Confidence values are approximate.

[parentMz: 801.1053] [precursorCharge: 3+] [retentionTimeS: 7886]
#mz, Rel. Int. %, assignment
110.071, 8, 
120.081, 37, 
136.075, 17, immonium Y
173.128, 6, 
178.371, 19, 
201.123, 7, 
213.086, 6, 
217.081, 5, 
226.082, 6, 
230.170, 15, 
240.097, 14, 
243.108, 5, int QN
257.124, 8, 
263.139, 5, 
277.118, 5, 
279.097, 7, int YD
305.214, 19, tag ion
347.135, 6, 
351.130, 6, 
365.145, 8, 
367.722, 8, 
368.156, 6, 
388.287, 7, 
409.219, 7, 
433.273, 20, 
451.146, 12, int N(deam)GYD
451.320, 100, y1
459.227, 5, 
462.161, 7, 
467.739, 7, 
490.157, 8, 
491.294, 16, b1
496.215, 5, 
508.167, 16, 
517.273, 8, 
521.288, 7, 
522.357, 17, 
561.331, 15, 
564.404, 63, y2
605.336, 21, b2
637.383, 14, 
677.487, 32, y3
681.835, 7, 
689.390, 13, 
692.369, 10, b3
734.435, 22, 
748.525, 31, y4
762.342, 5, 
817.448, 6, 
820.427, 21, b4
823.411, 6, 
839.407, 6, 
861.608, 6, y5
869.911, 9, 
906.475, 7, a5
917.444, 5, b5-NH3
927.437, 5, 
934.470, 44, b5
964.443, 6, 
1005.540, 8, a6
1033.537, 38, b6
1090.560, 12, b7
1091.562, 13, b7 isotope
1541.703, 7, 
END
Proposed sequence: (tmtpro)-WNSQNVGN(deam)GYDIALIK(tmtpro)
Assignment confidence: 0.90
Theoretical neutral mass: 2400.2935 Da
Error: +0.3 ppm
Taxon: Mus musculus
Neutral mass: 2400.294 Da
Order not shown by the fragments: N8-D11

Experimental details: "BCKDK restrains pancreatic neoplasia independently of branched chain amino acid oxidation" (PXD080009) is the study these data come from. The sample was prepared from Mus musculus. Enzyme: trypsin. The spectra come from Orbitrap Fusion Lumos, and fragmentation was by HCD.